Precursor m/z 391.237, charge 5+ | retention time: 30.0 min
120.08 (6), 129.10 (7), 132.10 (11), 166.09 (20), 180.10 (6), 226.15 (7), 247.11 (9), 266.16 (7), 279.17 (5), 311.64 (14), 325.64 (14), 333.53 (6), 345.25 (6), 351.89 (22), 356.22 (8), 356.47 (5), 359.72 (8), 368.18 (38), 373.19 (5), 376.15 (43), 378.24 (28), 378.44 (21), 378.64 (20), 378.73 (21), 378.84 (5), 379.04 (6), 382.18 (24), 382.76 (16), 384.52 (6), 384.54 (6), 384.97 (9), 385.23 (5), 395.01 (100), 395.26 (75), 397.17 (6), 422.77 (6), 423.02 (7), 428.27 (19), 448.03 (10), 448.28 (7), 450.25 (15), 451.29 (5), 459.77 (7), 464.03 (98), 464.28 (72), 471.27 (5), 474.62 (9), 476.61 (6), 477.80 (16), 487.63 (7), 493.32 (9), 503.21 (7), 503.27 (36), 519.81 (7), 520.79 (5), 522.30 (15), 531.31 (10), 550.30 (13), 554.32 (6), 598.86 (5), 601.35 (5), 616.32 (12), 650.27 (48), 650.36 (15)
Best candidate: VM[+15.9949]EPKVAKVVVPKDAVKV (99%)
Mods: oxidation on M2 | Monoisotopic mass: 1951.1540 Da | Backbone bonds with an ion: 9 of 17 | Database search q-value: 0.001 | From protein: 30S ribosomal protein S16, chloroplastic (CHLRE_12g494450v5, A8JDN8) | Protein's organism: Chlamydomonas reinhardtii | Observed mass: 1951.149 Da | Order not shown by the fragments: V1-M2, P4-K5, V6-K8, P12-K13, D14-A15, V16-V18
Annotated peaks:
345.25: y3
531.31: y5
266.16: y5++
378.73: y7++
428.27: y8++
477.80: y9++
351.89: y10+++
451.29: y13+++
247.11: b2
376.15: b3
450.25: b8++
333.53: b9+++
598.86: b11++
474.62: b13+++
378.44: parent-CH4SO^5
378.64: parent-CH4SO^5 iso1
378.84: parent-CH4SO^5 iso2
379.04: parent-CH4SO^5 iso3

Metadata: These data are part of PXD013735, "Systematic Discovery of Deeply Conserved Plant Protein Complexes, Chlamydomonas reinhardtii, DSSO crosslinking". Species sampled: Chlamydomonas reinhardtii. Proteins were proteolysed with chymotrypsin. Run on Orbitrap Fusion Lumos, fragmented with CID.